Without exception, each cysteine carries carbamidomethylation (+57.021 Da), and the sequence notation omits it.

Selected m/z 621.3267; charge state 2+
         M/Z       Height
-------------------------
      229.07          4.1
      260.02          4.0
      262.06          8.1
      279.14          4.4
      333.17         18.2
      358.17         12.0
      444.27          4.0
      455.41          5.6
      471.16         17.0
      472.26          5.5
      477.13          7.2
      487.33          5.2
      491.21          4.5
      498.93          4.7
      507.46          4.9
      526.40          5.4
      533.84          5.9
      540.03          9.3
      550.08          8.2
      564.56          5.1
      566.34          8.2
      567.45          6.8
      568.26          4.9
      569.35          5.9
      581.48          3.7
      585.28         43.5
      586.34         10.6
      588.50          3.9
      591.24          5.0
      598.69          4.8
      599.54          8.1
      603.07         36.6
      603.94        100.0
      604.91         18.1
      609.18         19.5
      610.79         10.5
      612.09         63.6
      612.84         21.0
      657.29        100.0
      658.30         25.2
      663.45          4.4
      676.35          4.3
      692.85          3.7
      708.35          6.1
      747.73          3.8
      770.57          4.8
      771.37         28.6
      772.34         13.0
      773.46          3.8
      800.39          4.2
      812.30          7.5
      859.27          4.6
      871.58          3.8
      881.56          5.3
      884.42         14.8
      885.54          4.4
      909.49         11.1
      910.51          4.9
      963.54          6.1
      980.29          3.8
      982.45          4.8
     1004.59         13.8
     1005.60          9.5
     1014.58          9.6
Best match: LDELNPQVASR [almost certain, 99%]
Modified residues: none; Precursor error: -1.9 ppm; Bond coverage: 6 of 10; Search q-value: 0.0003; Neutral mass: 1240.639 Da
Peak labels: 229.07 is b2, 262.06 is y2, 333.17 is y3, 358.17 is b3, 471.16 is b4, 472.26 is b4 isotope, 585.28 is b5, 586.34 is b5 isotope, 612.09 is prec-H2O++, 657.29 is y6, 658.30 is y6 isotope, 771.37 is y7, 772.34 is y7 isotope, 884.42 is y8, 885.54 is y8 isotope, 909.49 is b8, 910.51 is b8 isotope, 963.54 is b9-NH3

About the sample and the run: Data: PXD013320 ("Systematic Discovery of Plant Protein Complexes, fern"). The biological material was derived from Ceratopteris richardii. Experimental condition: run type: fraction series; material: frond extract; extract: native extract, size exclusion chromatography. Peptides were generated by digestion with trypsin. Instrument: Orbitrap Fusion. Fragment masses are of low resolution, good to about 0.5 m/z.